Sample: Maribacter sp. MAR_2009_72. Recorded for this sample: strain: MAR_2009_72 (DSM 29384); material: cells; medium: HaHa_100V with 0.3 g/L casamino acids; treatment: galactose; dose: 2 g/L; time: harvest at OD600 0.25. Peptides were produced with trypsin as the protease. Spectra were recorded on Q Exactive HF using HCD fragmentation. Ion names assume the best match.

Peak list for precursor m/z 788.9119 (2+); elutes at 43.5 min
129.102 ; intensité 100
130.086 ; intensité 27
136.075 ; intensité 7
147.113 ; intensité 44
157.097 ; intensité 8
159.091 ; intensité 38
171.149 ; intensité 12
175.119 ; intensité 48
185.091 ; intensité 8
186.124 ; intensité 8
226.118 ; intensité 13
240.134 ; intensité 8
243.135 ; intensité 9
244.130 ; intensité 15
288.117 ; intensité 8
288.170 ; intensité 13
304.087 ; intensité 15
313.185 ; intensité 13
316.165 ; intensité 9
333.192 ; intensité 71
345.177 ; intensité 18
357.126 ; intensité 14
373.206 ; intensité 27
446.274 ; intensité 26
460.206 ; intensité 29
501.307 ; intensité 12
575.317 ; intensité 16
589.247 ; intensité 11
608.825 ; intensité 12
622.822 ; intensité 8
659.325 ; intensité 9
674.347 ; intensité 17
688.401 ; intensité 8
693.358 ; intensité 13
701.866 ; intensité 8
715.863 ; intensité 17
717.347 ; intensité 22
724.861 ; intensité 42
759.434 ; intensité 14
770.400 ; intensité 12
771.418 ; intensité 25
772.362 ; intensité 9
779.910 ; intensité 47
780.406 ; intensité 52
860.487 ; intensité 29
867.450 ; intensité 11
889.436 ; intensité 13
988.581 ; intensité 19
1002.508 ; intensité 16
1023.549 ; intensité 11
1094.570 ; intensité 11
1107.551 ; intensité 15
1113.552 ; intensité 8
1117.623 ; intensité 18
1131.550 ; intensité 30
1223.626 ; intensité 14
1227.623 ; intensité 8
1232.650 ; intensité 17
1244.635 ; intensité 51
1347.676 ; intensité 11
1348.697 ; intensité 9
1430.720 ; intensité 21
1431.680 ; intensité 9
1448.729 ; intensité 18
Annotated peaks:
ion	m/z
y1-H2O	129.10
y2	333.19
prec-NH3++	780.41
b11	1244.64
prec-H2O++	779.91
y1	147.11
y12++	724.86
imm W	159.09
b10	1131.55
b4	460.21
y7	860.49
y1-NH3	130.09
y3	446.27
b6	717.35
b12	1430.72
y8	988.58
y12	1448.73
b3	345.18
y9	1117.62
y10	1232.65
b12++	715.86
y11++	674.35
b9	1002.51
y4	575.32
y6	759.43
b8	889.44
b5	589.25
y11	1347.68
y12-NH3	1431.68
y2-NH3	316.17
LE internal	243.14
y5	688.40
b11++	622.82
b11-NH3	1227.62
b10-H2O	1113.55
First choice: KTDDEKTALELWK (prob. 0.99)
Elemental formula: C70H113N17O24 | Calculated mass: 1575.8144 Da | Intensity explained: 70% | Bond coverage: 12 of 12